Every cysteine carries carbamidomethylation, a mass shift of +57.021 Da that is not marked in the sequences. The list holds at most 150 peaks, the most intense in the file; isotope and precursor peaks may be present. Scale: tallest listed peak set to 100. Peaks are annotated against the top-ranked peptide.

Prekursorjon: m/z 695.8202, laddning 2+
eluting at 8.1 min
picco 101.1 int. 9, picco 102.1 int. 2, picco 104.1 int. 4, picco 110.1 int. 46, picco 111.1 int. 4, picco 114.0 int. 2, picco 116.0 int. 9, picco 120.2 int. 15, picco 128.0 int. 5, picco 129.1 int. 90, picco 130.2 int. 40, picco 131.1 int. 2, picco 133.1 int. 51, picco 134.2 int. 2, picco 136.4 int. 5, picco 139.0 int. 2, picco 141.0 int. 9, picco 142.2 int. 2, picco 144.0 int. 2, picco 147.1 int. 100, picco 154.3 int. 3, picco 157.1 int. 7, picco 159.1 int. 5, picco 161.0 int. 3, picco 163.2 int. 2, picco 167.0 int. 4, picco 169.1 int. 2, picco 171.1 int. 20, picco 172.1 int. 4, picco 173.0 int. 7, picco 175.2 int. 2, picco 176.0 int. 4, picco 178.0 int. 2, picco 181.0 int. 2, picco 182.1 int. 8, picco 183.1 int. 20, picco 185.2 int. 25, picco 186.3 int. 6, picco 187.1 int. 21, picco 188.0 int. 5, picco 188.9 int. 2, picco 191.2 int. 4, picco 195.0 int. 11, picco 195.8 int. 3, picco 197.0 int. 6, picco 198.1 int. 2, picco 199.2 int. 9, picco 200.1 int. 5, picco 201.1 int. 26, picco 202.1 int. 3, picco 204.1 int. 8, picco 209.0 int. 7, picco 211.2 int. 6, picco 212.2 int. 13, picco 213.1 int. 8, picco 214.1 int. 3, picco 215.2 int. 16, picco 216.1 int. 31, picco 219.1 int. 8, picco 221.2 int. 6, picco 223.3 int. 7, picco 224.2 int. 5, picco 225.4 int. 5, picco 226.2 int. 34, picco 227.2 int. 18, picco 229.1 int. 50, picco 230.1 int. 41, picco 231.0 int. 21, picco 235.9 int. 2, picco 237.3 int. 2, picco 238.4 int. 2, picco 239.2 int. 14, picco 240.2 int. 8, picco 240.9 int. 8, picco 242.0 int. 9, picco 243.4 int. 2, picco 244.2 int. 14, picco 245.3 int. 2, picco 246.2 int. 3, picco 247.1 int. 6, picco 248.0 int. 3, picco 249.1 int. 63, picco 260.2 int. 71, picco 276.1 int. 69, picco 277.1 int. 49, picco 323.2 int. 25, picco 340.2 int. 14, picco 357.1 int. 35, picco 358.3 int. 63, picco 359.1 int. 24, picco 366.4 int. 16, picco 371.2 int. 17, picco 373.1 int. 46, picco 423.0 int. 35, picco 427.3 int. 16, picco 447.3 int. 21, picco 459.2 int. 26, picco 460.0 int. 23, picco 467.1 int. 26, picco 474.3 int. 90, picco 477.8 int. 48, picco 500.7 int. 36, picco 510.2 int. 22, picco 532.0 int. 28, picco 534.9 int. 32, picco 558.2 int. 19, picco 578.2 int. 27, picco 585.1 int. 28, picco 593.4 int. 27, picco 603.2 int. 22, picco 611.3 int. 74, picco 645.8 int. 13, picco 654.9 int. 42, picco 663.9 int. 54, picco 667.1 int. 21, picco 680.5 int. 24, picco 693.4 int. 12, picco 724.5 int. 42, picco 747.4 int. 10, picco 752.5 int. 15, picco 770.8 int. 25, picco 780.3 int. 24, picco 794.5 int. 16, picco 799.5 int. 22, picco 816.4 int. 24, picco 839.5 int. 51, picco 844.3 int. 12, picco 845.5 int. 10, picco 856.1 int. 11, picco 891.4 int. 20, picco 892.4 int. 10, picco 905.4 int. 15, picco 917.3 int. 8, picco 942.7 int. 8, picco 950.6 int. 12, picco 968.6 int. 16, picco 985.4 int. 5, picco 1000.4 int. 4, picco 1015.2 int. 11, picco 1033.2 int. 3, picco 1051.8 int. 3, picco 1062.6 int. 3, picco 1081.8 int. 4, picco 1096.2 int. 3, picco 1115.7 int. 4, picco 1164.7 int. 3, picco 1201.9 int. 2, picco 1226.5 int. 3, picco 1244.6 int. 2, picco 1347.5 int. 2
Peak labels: 147.1 = y1 +K; 260.2 = y2 +L; 373.1 = y3 +L; 474.3 = y4 +T; 611.3 = y5 +H; 724.5 = y6 +I; 839.5 = y7 +D; 968.6 = y8 +E; 1115.7 = y9 +M[+15.9949]; 276.1 = b2 +CD; 423.0 = b3 +M[+15.9949]; 667.1 = b5 +ED; 780.3 = b6 +I; 917.3 = b7 +H; 1244.6 = b10 +TLL; 129.1 = y1-H2O; 593.4 = y5-H2O; 1000.4 = b8-H2O; 1226.5 = b10-H2O; 133.1 = a1; 110.1 = imm. H
Rank 1: CDM[+15.9949]EDIHTLLK (0.99)
PTMs: oxidation on M3; Formula: C57H95N15O21S2; Monoisotopic mass: 1389.6268 Da; Neutral mass: 1389.626 Da

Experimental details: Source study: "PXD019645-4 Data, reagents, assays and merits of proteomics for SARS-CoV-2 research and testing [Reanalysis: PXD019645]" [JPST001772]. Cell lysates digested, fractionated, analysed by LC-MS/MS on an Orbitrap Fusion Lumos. Digested with trypsin. MS instrument: Orbitrap Fusion Lumos. The fragment scans are low resolution (about ±0.5 m/z).